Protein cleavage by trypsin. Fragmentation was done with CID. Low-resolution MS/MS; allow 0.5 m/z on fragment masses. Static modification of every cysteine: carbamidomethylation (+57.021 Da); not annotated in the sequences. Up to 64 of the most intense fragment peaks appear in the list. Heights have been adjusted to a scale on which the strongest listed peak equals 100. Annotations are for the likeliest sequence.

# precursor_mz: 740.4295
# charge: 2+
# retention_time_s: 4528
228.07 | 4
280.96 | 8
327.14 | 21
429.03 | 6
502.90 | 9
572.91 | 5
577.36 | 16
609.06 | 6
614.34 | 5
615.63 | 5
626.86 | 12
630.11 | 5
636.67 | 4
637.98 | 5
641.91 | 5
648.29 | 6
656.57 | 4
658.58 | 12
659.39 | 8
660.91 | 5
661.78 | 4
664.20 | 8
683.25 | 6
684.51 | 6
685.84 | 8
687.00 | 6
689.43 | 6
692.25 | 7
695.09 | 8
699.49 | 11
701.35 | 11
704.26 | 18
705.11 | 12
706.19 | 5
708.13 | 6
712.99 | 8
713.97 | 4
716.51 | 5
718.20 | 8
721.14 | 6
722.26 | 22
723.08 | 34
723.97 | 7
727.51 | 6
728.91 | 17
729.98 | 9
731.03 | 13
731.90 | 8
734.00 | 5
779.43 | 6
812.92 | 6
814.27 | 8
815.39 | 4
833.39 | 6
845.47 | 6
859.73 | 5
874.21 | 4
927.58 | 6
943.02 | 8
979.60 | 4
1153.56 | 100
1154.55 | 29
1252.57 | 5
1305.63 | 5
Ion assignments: 630.11 = y5, 701.35 = y6, 814.27 = y7, 927.58 = y8, 1153.56 = y10, 577.36 = y10^2, 1252.57 = y11, 626.86 = y11^2, 228.07 = b2, 327.14 = b3, 779.43 = b7, 979.60 = b9, 1305.63 = b12, 648.29 = b6-H2O, 833.39 = b8-NH3, 815.39 = y7 iso1, 1154.55 = y10 iso1
Candidates, best first:
1. NLVPELLAENLVR [99%]
Calculated mass: 1478.8457 Da; Precursor mass error: -0.8 ppm; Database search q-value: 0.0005; Order not fixed by the main ion series: N1-L2, P4-E5, N10-V12